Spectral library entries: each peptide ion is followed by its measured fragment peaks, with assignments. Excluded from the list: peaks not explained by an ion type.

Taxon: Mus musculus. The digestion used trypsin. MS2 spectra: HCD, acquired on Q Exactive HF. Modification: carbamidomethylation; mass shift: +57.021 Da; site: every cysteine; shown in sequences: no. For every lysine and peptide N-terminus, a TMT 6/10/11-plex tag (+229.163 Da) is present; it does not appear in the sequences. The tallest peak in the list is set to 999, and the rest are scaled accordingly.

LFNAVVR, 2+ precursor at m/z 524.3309
120.081=246 [imm. F]
158.093=252 [y1-NH3]
175.119=852 [y1]
230.171=999 [intact tag]
257.161=217 [y2-NH3]
262.119=169 [int FN]
274.187=107 [y2]
285.156=146 [int NAV]
315.259=163 [a1]
333.156=189 [int FNA]
343.254=315 [b1]
432.224=45 [int FNAV]
444.293=116 [y4]
490.323=181 [b2]
541.310=45 [y5-NH3]
558.335=41 [y5]
576.372=85 [a3]
604.366=996 [b3]
647.408=310 [a4]
675.403=889 [b4]
705.406=184 [y6]
746.476=84 [a5]
774.471=245 [b5]
How sure: confident